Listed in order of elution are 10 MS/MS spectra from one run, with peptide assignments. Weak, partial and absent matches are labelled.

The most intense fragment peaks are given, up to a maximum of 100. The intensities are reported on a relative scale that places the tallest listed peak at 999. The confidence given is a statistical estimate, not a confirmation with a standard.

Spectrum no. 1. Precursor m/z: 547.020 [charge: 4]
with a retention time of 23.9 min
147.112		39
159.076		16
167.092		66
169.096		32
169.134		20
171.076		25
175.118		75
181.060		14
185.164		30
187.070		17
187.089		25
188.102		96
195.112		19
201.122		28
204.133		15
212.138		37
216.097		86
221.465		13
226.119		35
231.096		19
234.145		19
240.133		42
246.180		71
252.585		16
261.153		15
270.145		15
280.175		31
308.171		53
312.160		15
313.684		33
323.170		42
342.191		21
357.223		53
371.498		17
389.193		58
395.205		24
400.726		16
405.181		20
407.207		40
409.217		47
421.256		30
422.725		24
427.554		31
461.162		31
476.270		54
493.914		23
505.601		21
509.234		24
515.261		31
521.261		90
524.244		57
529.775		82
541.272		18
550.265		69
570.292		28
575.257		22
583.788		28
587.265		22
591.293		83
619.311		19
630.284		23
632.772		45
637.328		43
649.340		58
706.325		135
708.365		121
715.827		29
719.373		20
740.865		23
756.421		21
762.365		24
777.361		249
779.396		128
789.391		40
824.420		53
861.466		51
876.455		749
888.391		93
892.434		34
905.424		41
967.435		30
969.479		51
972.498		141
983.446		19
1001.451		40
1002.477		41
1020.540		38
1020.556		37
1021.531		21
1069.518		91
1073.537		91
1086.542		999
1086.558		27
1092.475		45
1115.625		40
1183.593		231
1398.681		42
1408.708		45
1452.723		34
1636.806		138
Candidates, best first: {"[+57.0215]-HILATNHQNPPQADDTEVK": 0.55, "H[+57.0215]ILATNHQNPPQADDTEVK": 0.20, "another sequence or form": 0.25}
Peaks accounted for for the first candidate: b9 = 1086.54 | y7 = 777.36 | b10 = 1183.59 | b8 = 972.50 | y6 = 706.33 | internal TN-CO = 188.10 | y8-NH3 = 888.39 | b9-NH3 = 1069.52 | internal TN = 216.10 | y5 = 591.29 | y2 = 246.18 | y10++ = 550.27 | a1 = 167.09 | y4 = 476.27 | b2 = 308.17 | b12 = 1408.71 | internal PPQ = 323.17 | y9 = 1002.48 | y8 = 905.42 | y1 = 147.11 | internal PQ = 226.12 | b11+++ = 427.55 | a2 = 280.18 | b3 = 421.26 | b10-NH3++ = 583.79 | b10+++ = 395.21 | b7++ = 422.73 | internal PPQAD = 509.23 | b13+++ = 493.91 | internal PP = 195.11 | internal TE = 231.10 | internal AD = 187.07 | internal AD-CO = 159.08

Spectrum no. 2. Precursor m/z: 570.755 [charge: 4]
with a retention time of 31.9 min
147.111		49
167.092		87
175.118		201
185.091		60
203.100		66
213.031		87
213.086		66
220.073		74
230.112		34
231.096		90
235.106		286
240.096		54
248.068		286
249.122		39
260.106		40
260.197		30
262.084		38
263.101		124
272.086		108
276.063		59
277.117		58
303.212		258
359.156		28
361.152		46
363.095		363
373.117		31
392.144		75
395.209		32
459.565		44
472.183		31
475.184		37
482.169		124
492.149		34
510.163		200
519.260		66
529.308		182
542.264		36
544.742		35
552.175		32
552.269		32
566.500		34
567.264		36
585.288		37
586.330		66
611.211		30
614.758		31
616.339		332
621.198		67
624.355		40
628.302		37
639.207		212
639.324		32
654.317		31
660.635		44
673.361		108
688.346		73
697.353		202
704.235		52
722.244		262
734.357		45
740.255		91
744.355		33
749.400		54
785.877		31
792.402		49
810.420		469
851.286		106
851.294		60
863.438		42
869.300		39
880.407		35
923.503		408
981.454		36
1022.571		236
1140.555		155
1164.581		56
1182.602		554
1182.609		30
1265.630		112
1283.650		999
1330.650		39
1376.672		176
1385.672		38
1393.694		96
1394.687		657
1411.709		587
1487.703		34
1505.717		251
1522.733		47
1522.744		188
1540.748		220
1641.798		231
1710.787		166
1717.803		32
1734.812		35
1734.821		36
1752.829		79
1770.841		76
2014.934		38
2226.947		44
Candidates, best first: {"SC[+57.0215]DFETEQTC[+57.0215]VLH[+57.0215]SPEKR": 0.70, "SC[+57.0215]DFETEQTC[+57.0215]VLHSPE[+57.0215]KR": 0.05, "another sequence or form": 0.25}
Peaks accounted for for the first candidate: y10 = 1283.65 | y11-NH3 = 1394.69 | y11 = 1411.71 | y9 = 1182.60 | y6 = 810.42 | y7 = 923.50 | b3 = 363.10 | y5 = 616.34 | internal DF-CO = 235.11 | b2 = 248.07 | b6-H2O = 722.24 | y2 = 303.21 | y8 = 1022.57 | y13 = 1641.80 | y12 = 1540.75 | b5 = 639.21 | y11-H2O++ = 697.35 | y1 = 175.12 | b4 = 510.16 | y12-H2O = 1522.74 | y4 = 529.31 | internal DF = 263.10 | a4 = 482.17 | y10-H2O = 1265.63 | b7-H2O = 851.29 | y11-H2O = 1393.69 | b6 = 740.26 | internal ET = 231.10 | y14-H2O = 1752.83 | y14 = 1770.84 | internal DFE = 392.14 | a2 = 220.07 | b5-H2O = 621.20 | internal ET-CO = 203.10 | internal ET-H2O = 213.09 | internal SP = 185.09 | internal C[+57.0215]D = 276.06 | internal FE = 277.12 | y9-H2O = 1164.58 | y6-H2O = 792.40 | internal TC[+57.0215]V = 361.15 | internal C[+57.0215]V = 260.11 | internal FE-CO = 249.12 | b7 = 869.30 | internal TC[+57.0215] = 262.08 | y16-H2O = 2014.93 | b4-H2O = 492.15 | parent-NH3++++ = 566.50 | internal QT = 230.11 | internal C[+57.0215]DFE = 552.18 | a5 = 611.21 | internal TEQ = 359.16

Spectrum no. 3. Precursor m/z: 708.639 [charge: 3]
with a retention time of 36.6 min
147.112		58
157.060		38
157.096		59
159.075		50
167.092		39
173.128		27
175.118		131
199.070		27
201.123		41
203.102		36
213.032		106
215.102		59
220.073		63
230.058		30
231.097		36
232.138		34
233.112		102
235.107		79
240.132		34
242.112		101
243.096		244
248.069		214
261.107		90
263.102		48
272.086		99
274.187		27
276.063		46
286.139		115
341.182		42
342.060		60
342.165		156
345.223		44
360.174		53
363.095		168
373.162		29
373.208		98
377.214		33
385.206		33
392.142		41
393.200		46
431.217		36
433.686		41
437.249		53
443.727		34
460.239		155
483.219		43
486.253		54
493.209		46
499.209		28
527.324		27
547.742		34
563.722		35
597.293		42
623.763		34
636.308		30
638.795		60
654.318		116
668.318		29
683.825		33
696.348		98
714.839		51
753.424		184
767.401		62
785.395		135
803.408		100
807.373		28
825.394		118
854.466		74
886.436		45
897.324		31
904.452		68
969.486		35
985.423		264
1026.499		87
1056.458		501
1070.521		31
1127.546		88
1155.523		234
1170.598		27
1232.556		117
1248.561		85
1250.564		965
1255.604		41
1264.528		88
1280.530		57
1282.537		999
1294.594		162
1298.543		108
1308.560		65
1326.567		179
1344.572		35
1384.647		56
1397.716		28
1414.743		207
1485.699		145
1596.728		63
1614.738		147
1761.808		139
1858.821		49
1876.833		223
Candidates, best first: {"SC[+57.0215]DFETEQTC[+57.0215]VLH[+57.0215]SPEK": 0.75, "another sequence or form": 0.25}
Peaks accounted for: y15 = 1876.83 | b2 = 248.07 | b3 = 363.10 | y4 = 460.24 | y13 = 1614.74 | y12 = 1485.70 | y14 = 1761.81 | y5 = 654.32 | y3 = 373.21 | y9 = 1127.55 | y8 = 1026.50 | y13-H2O = 1596.73 | a2 = 220.07 | y6 = 767.40 | y1 = 147.11 | y11 = 1384.65 | y15-H2O = 1858.82 | internal DFE = 392.14 | y10 = 1255.60 | y11-H2O++ = 683.83 | y5-H2O = 636.31 | b2-H2O = 230.06

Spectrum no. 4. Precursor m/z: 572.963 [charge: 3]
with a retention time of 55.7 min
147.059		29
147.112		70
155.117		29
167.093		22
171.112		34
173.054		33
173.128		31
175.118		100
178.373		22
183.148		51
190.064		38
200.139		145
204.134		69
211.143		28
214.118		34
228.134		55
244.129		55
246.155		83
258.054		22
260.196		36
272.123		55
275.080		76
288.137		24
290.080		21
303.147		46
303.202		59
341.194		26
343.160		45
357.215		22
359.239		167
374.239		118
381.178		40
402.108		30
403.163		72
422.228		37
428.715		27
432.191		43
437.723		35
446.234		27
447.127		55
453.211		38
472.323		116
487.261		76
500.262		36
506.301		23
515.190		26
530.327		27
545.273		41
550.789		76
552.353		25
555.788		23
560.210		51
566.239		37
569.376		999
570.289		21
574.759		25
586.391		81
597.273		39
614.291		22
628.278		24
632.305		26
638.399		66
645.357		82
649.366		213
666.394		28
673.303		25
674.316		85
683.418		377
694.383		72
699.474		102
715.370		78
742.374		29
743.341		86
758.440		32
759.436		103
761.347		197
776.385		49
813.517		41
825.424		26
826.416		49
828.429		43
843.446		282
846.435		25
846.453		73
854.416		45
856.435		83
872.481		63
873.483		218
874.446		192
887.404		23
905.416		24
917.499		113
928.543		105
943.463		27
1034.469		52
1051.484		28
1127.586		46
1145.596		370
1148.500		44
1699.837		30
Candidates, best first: {"[+43.0058]-MKELESLC[+57.0215]NPIIAR": 0.80, "another sequence or form": 0.20}
Peaks accounted for: y5 = 569.38 | y6 = 683.42 | y7 = 843.45 | b6 = 761.35 | y3 = 359.24 | y4 = 472.32 | y1 = 175.12 | b6-H2O = 743.34 | b5 = 674.32 | y2 = 246.16 | internal C[+57.0215]N = 275.08 | b8 = 1034.47 | internal PI-CO = 183.15 | y7-NH3 = 826.42 | b2 = 303.15 | b9 = 1148.50 | b3 = 432.19 | b4 = 545.27 | b6++ = 381.18 | y7++ = 422.23 | b9-NH3++ = 566.24 | b7++ = 437.72 | a1 = 147.06 | y6-NH3 = 666.39 | internal PI = 211.14 | b7-H2O++ = 428.72 | b9++ = 574.76 | y5-NH3 = 552.35

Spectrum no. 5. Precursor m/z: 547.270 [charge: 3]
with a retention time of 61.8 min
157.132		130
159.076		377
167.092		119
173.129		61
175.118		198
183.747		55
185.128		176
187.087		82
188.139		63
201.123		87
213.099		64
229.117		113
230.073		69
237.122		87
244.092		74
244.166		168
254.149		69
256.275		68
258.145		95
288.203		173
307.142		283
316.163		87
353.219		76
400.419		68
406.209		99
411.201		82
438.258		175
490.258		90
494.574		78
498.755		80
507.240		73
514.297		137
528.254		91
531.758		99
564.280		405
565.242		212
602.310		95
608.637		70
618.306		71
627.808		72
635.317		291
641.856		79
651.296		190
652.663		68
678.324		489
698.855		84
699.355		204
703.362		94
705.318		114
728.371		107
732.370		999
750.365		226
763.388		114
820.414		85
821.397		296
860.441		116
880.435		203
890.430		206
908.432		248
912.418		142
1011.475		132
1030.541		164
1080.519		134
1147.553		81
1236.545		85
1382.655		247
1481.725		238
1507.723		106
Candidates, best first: {"SAVEEIVASPASAVC[+57.0215]K, carrying a sodium ion in place of a proton (+21.982 Da) at an undetermined site": 0.90}
Peaks accounted for: y7 = 732.37 | y5 = 564.28 | b2 = 159.08 | b8 = 821.40 | y6 = 635.32 | y2 = 307.14 | b9 = 908.43 | y13 = 1382.66 | y14 = 1481.73 | b7 = 750.37 | y9 = 890.43 | a9 = 880.44 | b6 = 651.30 | y3 = 406.21 | b3 = 258.15

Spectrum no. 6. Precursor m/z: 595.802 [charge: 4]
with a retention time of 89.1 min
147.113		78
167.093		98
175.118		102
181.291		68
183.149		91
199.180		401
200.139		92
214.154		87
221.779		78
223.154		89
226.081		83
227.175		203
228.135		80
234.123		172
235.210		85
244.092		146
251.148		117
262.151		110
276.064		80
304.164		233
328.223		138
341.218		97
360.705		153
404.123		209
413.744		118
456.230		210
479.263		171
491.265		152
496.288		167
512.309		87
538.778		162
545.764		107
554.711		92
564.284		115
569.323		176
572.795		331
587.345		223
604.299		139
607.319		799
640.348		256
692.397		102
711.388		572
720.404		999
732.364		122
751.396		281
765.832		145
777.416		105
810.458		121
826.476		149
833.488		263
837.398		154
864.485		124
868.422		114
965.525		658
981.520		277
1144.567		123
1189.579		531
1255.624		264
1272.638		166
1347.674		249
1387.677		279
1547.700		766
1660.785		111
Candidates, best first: {"HLEVQLLC[+57.0215]DQYGNVAALH[+57.0215]SR": 0.90}
Molecular formula: C102H162N32O32S; Share of listed intensity explained: 61%; Order not fixed by the main ion series: H1-L2, E3-V4, G12-N13, A16-L17
Peaks accounted for: b6 = 720.40 | b5 = 607.32 | y13 = 1547.70 | y6 = 711.39 | internal LL-CO = 199.18 | y10++ = 572.80 | y12 = 1387.68 | y9 = 981.52 | y11-NH3 = 1255.62 | b7 = 833.49 | y5 = 640.35 | b5++ = 304.16 | y3 = 456.23 | internal C[+57.0215]DQ = 404.12 | internal LL = 227.18 | b4 = 479.26 | y11 = 1272.64 | b6++ = 360.71 | y9++ = 491.27 | internal DQ = 244.09 | y7 = 810.46 | b2 = 251.15 | y10-NH3++ = 564.28 | y14 = 1660.79 | y2 = 262.15 | y1 = 175.12 | internal VQL = 341.22 | internal VQ-CO = 200.14 | a2 = 223.15 | internal C[+57.0215]D = 276.06 | internal VQ = 228.14

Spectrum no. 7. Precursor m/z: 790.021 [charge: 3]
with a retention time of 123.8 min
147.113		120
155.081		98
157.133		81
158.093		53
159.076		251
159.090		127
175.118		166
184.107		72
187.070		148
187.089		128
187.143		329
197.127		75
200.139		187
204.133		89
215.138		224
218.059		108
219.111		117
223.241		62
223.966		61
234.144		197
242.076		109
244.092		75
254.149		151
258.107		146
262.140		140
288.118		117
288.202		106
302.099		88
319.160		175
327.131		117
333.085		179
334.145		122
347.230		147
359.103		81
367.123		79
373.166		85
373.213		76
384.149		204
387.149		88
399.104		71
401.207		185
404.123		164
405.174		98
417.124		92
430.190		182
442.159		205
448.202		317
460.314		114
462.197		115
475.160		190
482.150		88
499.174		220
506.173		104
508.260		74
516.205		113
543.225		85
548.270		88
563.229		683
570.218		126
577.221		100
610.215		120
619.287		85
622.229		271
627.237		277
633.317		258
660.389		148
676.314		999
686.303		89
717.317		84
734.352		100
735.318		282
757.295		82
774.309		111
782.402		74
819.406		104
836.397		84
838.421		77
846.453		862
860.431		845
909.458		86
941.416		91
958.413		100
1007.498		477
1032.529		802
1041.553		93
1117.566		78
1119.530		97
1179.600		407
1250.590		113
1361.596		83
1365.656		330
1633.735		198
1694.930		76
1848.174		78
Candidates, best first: {"GC[+57.0215]DAAFIGPNDDQFAILDE[+57.0215]DK": 0.40, "GC[+57.0215]DAAFIGPNDDQFAILDED[+57.0215]K": 0.35, "another sequence or form": 0.25}
Peaks accounted for for the first candidate: y5 = 676.31 | y7 = 860.43 | y4 = 563.23 | y8 = 1007.50 | y3 = 448.20 | b7 = 735.32 | b6 = 622.23 | internal PNDD = 442.16 | internal GPND = 384.15 | y14 = 1633.74 | b5 = 475.16 | y3-H2O = 430.19 | b3 = 333.09 | b4 = 404.12 | internal DAA = 258.11 | y2 = 262.14 | internal PNDDQ = 570.22 | y1 = 147.11 | internal PND = 327.13 | internal DQFA = 462.20 | y10 = 1250.59 | b2 = 218.06 | internal DAAF = 405.17 | internal DE[+57.0215]D = 417.12

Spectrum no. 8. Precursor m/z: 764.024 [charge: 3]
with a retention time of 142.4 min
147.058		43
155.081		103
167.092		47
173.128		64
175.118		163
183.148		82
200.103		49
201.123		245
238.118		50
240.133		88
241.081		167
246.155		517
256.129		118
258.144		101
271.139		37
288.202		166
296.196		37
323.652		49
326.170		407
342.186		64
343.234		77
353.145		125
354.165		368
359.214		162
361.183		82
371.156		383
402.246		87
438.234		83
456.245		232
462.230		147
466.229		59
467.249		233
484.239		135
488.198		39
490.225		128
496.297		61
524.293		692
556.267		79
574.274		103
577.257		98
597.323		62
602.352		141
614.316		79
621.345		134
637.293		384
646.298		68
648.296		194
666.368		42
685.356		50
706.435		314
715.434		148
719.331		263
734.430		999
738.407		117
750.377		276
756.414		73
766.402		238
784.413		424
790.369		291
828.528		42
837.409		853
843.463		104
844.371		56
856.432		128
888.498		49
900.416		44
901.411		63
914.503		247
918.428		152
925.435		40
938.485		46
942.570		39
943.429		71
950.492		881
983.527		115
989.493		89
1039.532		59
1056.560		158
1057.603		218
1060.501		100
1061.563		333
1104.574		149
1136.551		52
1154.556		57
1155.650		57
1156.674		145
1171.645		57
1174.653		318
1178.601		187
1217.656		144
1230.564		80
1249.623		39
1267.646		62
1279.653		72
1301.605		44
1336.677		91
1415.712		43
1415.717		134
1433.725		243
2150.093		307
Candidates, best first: not identified

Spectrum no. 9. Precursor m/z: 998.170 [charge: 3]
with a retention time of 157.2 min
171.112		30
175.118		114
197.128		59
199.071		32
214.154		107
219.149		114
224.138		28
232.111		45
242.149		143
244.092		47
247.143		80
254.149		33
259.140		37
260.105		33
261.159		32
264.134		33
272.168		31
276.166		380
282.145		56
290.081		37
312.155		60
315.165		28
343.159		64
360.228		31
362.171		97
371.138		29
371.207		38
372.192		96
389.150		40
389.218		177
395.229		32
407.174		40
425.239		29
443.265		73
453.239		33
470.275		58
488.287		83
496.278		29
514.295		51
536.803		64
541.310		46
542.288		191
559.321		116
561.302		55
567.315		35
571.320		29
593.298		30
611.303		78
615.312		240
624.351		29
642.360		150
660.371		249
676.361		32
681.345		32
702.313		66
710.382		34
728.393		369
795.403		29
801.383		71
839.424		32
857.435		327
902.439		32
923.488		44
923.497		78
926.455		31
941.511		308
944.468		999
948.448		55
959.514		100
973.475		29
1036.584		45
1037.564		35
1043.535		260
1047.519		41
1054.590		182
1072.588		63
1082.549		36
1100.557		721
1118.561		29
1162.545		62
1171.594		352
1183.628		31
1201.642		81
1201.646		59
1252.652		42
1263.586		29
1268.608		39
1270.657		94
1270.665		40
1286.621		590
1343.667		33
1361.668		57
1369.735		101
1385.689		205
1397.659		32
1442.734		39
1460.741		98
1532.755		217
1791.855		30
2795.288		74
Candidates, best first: {"QLFVATPTTIEC[+57.0215]VFVDAGVSEID[-18.0106]IETR": 0.80, "QLFVATPTTIEC[+57.0215]VFVDAGVSEIDIE[-18.0106]TR": 0.10}
Peaks accounted for for the first candidate: y8 = 944.47 | y10 = 1100.56 | y12 = 1286.62 | y2 = 276.17 | y6 = 728.39 | y11 = 1171.59 | y7 = 857.44 | b9-H2O = 941.51 | y9 = 1043.54 | b6 = 660.37 | y5 = 615.31 | y14 = 1532.76 | y13 = 1385.69 | b10-H2O = 1054.59 | b3 = 389.22 | b6-H2O = 642.36 | b2 = 242.15 | b5 = 559.32 | y1 = 175.12 | internal FV-CO = 219.15 | a2 = 214.15 | b9 = 959.51 | b13 = 1460.74 | internal FVD = 362.17 | b3-NH3 = 372.19 | b4 = 488.29 | internal FV = 247.14 | internal PTTIEC[+57.0215] = 702.31 | internal VDAG = 343.16 | b11 = 1201.65 | b4-H2O = 470.28 | b12 = 1361.67 | internal DAG = 244.09 | b5-H2O = 541.31 | internal C[+57.0215]V-CO = 232.11 | internal EC[+57.0215]V = 389.15 | internal C[+57.0215]VF = 407.17 | b13-H2O = 1442.73 | y12-H2O = 1268.61 | b3-H2O = 371.21 | y2-NH3 = 259.14 | internal EC[+57.0215] = 290.08 | y10-H2O = 1082.55 | y6-H2O = 710.38 | b12-H2O = 1343.67 | internal C[+57.0215]V = 260.11 | internal LF = 261.16 | y7-H2O = 839.42 | b11-H2O = 1183.63 | y8-H2O = 926.46 | internal LFV = 360.23 | y16 = 1791.86 | internal VA = 171.11 | internal EC[+57.0215]V-H2O = 371.14 | internal AGVS = 315.17 | b2-H2O = 224.14

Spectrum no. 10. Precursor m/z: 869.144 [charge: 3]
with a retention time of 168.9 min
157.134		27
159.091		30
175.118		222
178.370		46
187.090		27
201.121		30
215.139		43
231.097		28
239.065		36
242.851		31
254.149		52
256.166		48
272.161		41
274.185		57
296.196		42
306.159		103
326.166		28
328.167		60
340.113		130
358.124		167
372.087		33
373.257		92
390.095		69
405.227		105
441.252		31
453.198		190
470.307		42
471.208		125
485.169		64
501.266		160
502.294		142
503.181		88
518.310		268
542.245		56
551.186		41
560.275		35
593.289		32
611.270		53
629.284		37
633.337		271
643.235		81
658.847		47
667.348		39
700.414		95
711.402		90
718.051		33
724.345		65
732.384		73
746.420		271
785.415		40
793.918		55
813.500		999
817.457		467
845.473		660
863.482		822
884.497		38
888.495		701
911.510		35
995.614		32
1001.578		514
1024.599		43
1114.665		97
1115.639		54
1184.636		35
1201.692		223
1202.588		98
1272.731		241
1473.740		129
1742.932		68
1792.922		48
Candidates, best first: {"TSSISAGPGRSDTIASLLAALMEVVR selected as M+3": 0.90}
Molecular formula: C110H192N32O38S; Share of listed intensity explained: 37%; Order not fixed by the main ion series: T1-I14
Peaks accounted for: y8 = 888.50 | y9 = 1001.58 | y7 = 817.46 | y6 = 746.42 | y5 = 633.34 | y12 = 1272.73 | y11 = 1201.69 | y1 = 175.12 | y4 = 502.29 | y10 = 1114.67 | y3 = 373.26 | y2 = 274.19 | internal ISA-H2O = 254.15 | internal LAA = 256.17 | internal ISA = 272.16

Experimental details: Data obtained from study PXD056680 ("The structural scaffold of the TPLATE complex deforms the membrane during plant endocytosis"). Derived from Arabidopsis thaliana. The study determines the structure and flexibility of the plant TPLATE endocytic complex by integrative structural approaches including crosslinking mass spectrometry. The peptides come from proteins digested with trypsin. Dissociation method: HCD.